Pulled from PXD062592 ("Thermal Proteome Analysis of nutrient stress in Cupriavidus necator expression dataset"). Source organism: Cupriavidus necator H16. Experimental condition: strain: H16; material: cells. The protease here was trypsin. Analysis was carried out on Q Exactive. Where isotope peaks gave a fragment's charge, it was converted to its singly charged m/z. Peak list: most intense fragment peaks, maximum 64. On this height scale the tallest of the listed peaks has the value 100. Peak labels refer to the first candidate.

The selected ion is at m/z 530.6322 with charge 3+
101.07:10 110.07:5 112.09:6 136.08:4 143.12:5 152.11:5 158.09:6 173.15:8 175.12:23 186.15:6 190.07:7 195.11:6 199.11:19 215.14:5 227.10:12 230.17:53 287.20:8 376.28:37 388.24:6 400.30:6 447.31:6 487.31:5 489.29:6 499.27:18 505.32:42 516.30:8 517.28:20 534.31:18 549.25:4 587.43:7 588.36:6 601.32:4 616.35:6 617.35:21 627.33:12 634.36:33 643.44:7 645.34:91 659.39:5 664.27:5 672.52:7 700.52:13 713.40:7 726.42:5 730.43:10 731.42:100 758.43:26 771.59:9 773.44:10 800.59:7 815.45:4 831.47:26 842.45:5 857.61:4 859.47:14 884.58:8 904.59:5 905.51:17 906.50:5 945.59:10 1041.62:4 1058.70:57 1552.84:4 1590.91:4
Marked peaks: 376.28 -> y1 +K(tmt), 505.32 -> y2 +E, 634.36 -> y3 +E, 731.42 -> y4 +P, 517.28 -> b3 +(tmt)-GET, 645.34 -> b4 +Q, 758.43 -> b5 +L, 859.47 -> b6 +T, 487.31 -> y2-H2O, 616.35 -> y3-H2O, 713.40 -> y4-H2O, 499.27 -> b3-H2O, 627.33 -> b4-H2O, 842.45 -> b6-NH3, 388.24 -> a2, 489.29 -> a3, 617.35 -> a4, 730.43 -> a5, 199.11 -> internal TP, 215.14 -> internal LT, 227.10 -> internal PE, 101.07 -> Imm-Q, 230.17 -> intact tag
Ranking:
- (tmt)-GETQLTPEEK(tmt) (0.99)
PTMs: a TMT 6/10/11-plex tag on the N-terminus and a TMT 6/10/11-plex tag on K10
Molecular formula: C63[13C]8H118N14[15N]2O24
Mass error: +2.1 ppm
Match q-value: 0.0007
Species: Cupriavidus necator
Residues whose order the peaks leave open: G1-T3